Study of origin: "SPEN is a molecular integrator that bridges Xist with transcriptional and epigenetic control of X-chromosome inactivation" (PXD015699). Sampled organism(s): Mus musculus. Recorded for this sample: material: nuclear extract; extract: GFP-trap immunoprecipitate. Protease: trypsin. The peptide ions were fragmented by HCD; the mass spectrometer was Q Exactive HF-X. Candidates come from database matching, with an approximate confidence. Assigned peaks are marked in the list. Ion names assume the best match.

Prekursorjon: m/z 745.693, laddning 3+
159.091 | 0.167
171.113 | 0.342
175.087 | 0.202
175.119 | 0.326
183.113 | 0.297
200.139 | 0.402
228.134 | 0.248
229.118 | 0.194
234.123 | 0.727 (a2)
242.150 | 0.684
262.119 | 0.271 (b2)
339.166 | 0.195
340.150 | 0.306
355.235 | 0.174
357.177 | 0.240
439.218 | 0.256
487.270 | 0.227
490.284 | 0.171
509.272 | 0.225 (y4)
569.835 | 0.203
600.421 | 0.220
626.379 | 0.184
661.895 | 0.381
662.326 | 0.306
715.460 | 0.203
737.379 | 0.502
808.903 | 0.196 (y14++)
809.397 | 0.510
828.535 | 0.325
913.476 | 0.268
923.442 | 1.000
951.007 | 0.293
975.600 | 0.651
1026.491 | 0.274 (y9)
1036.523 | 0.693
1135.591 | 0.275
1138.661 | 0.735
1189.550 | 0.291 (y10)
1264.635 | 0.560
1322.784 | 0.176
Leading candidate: NFEDIVAEKYGSMEIFQSK - fairly high
Chemical formula: C100H151N23O33S
Monoisotopic mass: 2234.0565 Da
Matched intensity: 14%
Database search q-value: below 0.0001
Protein: CWF19-like protein 2 (Cwf19l2, Q8BG79)
Location: 246-264
Taxon: Mus musculus
Precursor neutral mass: 2234.057 Da
Stretches of unproven order: N1-F2, E3-I5, V6-K9, G11-I15, F16-K19